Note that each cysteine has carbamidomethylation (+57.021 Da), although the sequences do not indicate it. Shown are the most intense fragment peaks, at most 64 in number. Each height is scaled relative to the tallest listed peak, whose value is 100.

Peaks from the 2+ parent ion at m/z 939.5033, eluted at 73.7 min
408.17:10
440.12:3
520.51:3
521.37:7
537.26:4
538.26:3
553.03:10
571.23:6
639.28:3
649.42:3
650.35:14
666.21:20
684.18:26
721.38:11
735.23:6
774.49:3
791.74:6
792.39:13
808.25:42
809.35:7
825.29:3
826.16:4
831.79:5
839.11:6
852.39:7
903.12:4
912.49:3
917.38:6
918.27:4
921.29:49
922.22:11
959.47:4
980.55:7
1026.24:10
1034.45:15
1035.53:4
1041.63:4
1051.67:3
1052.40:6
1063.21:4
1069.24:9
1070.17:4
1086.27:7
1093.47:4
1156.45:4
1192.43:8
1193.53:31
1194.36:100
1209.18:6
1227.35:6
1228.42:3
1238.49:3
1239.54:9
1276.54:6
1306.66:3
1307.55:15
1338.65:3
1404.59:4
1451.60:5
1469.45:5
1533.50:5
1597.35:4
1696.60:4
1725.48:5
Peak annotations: 735.23 y6; 792.39 y7 +G; 1026.24 y9 +SF; 1194.36 y11 +PA; 1307.55 y12 +L; 571.23 b5; 684.18 b6 +L; 852.39 b8 +PA; 1086.27 b10 +SF; 440.12 b4-H2O; 553.03 b5-H2O; 666.21 b6-H2O; 921.29 b9-H2O; 1069.24 b10-NH3; 922.22 b9-H2O isotope; 1070.17 b10-NH3 isotope
Proposed sequence: TVQELLPASFGPEDLQK(+6)
Estimated probability: 0.99
Lower-ranked matches: -
Formula: C78[13C]6H134N20O28
Calculated mass: 1876.9878 Da
Precursor error: +2.3 ppm
Share of listed intensity explained: 48%
Backbone bonds with an ion: 5 of 16
Protein match: Cytidine deaminase (Cda, P56389)
Species: Mus musculus

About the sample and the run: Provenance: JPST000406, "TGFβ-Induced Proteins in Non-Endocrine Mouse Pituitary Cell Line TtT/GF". Species of origin: Mus musculus. The sample: strain: TtT/GF; material: cultured cells; silac mix: vehicle (light) and SB431542 TGFβ receptor I inhibitor (heavy); fraction: fraction 2. Protease: trypsin. Measurements were performed with LTQ Orbitrap as the instrument. Low-resolution MS/MS; allow 0.5 m/z on fragment masses.